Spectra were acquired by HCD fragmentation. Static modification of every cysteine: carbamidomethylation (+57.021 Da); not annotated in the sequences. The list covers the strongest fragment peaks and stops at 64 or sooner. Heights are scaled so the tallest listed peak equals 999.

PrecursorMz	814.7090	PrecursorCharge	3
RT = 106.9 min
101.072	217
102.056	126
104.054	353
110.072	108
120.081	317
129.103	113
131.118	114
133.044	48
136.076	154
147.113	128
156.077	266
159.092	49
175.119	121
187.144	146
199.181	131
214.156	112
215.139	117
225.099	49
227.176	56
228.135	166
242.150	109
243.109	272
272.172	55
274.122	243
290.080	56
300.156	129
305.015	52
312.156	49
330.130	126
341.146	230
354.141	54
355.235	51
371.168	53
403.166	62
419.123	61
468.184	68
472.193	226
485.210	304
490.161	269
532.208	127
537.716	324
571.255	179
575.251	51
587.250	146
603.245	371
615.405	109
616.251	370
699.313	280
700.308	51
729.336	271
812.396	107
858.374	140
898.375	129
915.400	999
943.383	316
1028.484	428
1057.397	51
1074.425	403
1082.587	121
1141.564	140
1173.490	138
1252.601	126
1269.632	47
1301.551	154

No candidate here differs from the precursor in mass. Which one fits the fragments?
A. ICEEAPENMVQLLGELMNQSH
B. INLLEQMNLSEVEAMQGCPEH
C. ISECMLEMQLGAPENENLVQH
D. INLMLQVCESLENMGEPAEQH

The answer is A. Matched b and y fragment ions: 19 for A, 2 for B, 1 for C and 3 for D.

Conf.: confident
What each peak is:
* 101.072 = imm. Q
* 102.056 = imm. E
* 104.054 = imm. M
* 110.072 = imm. H
* 133.044 = imm. C(cam)
* 156.077 = y1
* 199.181 = internal LL-CO
* 214.156 = internal QL-CO
* 225.099 = y2-H2O
* 227.176 = internal LL
* 228.135 = internal VQ
* 242.150 = internal QL
* 243.109 = y2
* 274.122 = b2
* 290.080 = internal CE
* 300.156 = internal LGE
* 330.130 = internal EEA
* 341.146 = internal PEN
* 354.141 = y3-NH3
* 355.235 = internal QLL
* 371.168 = y3
* 403.166 = b3
* 419.123 = internal CEE
* 468.184 = y4-NH3
* 485.210 = y4
* 490.161 = internal CEEA
* 532.208 = b4
* 571.255 = internal PENMV
* 575.251 = a5
* 603.245 = b5
* 616.251 = y5
* 699.313 = internal PENMVQ
* 729.336 = y6
* 858.374 = y7
* 898.375 = y8-NH3
* 915.400 = y8
* 943.383 = b8
* 1028.484 = y9
* 1057.397 = b9-NH3
* 1074.425 = b9
* 1141.564 = y10
* 1173.490 = b10
* 1252.601 = y11-NH3
* 1269.632 = y11
* 1301.551 = b11